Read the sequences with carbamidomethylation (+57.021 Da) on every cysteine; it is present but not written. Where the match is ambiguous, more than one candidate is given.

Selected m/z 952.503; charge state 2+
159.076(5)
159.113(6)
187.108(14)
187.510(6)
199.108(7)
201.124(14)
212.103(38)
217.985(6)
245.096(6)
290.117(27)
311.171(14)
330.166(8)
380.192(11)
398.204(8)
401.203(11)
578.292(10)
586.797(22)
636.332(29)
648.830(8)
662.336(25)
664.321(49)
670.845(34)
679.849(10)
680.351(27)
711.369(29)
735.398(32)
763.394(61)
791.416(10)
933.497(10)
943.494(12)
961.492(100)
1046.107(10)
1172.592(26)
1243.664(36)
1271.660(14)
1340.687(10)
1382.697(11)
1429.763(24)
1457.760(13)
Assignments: 159.076 [b2 +TG], 290.117 [b3 +M], 664.321 [b6 +AFR], 763.394 [b7 +V], 961.492 [b9 +PT], 1172.592 [b11 +PN], 586.797 [b11(2+)], 1271.660 [b12 +V], 636.332 [b12(2+)], 679.849 [b13(2+) +S], 1457.760 [b14 +V], 330.166 [y3-H2O], 578.292 [b11-NH3(2+)], 1340.687 [b13-H2O], 670.845 [b13-H2O(2+)], 735.398 [a7], 933.497 [a9], 1243.664 [a12], 1429.763 [a14], 159.113 [internal-VS-CO], 187.108 [internal-VS], 199.108 [internal-PT], 212.103 [internal-PN], 311.171 [internal-PNV], 398.204 [internal-PNVS], 401.203 [internal-SVVD]
Peptide matches:
1. TGMAFRVPTPNVSVVDLT | near certain
Formula: C84H138N22O26S
Intensity explained: 78%
Bond coverage: 9 of 17
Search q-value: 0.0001

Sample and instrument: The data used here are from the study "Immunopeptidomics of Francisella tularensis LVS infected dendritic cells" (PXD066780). MHC-II (I-Ab) complexes were immunoprecipitated with Y-3P antibody, acid-eluted and cleaned by SCX and C18 solid-phase extraction. Bacterial pellets were lysed in SDC and digested with Lys-C/trypsin. Nano-LC C18 reversed phase with positive-mode HCD DDA on a Q Exactive. Digestion enzyme: none used. Instrument | Q Exactive.